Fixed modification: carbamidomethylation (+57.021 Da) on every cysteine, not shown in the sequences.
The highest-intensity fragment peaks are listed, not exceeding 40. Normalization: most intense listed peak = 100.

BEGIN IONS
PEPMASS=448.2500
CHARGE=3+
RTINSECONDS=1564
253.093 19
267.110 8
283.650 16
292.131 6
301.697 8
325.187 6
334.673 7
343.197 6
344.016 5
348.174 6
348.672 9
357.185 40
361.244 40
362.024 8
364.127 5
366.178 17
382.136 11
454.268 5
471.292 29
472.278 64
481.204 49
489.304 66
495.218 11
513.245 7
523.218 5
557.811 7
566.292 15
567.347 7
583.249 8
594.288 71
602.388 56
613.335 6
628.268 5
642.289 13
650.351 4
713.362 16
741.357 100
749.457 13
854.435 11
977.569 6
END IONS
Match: VEHDLFIQLTK
Match confidence: near certain, 99%
Mods: none; Elemental formula: C62H99N15O18; Monoisotopic mass: 1341.7293 Da; Error: -0.8 ppm; Bond coverage: 7 of 10; Protein: Myo-inositol-1-phosphate synthase (MXAN_0452, Q1DF51); Location: 404-414; Protein's organism: Myxococcus xanthus; Termini: one end was not made by the enzyme; Order taken from the database: V1-E2, L9-K11
Peak identities: y3 = 361.244; y4 = 489.304; y5 = 602.388; y5^2 = 301.697; y6 = 749.457; y8 = 977.569; y9^2 = 557.811; b3 = 366.178; b4 = 481.204; b5 = 594.288; b6 = 741.357; b7 = 854.435; y4-H2O = 471.292; y4-NH3 = 472.278; y10-H2O^2 = 613.335; a5 = 566.292; a6 = 713.362; internal-HD = 253.093; internal-EH = 267.110; internal-QLT-H2O = 325.187; internal-QLT = 343.197; internal-EHD-H2O = 364.127; internal-EHD = 382.136; internal-EHDL = 495.218; internal-HDLF = 513.245

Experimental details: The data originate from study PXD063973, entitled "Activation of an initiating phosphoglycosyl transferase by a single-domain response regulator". Origin (species): Myxococcus xanthus DK 1622. Experimental condition: strain: DK1622 background; material: cells. The enzyme used for digestion was trypsin. The fragmentation method was HCD, and the measurements were made on Orbitrap Exploris 480.